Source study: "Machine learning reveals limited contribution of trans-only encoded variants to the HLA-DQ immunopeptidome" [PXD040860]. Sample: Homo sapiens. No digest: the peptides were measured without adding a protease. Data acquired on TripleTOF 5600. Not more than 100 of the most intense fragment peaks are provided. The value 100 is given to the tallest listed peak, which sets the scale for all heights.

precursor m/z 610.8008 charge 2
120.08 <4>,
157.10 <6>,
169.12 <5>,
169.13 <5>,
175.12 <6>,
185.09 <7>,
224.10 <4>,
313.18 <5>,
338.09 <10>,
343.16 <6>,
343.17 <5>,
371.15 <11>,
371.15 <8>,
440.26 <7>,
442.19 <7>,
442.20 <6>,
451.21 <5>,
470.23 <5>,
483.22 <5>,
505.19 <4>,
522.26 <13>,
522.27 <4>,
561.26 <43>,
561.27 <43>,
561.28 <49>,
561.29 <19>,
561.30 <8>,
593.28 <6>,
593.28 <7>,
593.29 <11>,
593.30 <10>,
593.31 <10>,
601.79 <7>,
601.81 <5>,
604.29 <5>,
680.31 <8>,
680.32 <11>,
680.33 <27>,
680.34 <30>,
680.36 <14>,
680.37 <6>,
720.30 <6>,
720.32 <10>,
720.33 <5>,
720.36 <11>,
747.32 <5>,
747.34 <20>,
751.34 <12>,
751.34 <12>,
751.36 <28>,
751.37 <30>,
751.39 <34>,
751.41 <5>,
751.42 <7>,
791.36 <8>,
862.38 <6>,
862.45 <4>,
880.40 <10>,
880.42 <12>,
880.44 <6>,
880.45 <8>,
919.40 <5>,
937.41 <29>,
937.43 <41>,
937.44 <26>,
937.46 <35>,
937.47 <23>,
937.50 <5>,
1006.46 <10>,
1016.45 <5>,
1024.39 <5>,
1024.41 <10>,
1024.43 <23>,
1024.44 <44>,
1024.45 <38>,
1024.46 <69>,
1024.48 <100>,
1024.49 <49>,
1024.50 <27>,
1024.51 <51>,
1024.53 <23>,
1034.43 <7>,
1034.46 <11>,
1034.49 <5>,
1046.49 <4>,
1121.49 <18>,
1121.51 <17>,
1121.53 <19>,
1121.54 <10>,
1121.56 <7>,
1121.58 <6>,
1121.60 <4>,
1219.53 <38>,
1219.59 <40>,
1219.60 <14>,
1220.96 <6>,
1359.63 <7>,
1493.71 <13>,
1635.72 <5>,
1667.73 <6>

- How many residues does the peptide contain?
  Number of residues: 12.

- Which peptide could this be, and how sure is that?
  VPSGEASAAFER (0.99)

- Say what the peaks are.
  - y1 +R, 175.12
- y4 +AFE, 522.26
- y5 +A, 593.30
- y6 +S, 680.34
- y7 +A, 751.37
- y8 +E, 880.42
- y9 +G, 937.44
- y10 +S, 1024.46
- y11 +P, 1121.53
- y11(2+), 561.27
- b5, 470.23
- b11, 1046.49
- y10-H2O, 1006.46
- a2, 169.13
- precursor-H2O(2+), 601.79
- imm(F), 120.08

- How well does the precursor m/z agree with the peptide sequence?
  With a calculated m/z of 610.7989, the error comes to +3.1 ppm.